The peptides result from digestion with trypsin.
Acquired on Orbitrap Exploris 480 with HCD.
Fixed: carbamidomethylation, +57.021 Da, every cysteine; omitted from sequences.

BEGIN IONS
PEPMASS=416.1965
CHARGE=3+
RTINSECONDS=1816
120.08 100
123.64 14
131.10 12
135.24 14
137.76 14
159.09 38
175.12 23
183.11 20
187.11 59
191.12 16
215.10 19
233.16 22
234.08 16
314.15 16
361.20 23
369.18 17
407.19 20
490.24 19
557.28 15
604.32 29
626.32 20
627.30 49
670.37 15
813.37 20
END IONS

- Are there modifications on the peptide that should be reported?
  Modifications to report: none.

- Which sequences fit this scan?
  1. SQAFWHEWR (high, 99%)

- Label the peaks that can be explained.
  120.08 [immonium F] | 159.09 [immonium W] | 175.12 [y_1] | 314.15 [y_4++] | 361.20 [y_2] | 407.19 [y_5++] | 490.24 [y_3] | 627.30 [y_4] | 813.37 [y_5]

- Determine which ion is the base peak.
  The peak at m/z 120.08 is assigned to immonium F, which represents the immonium ion of phenylalanine.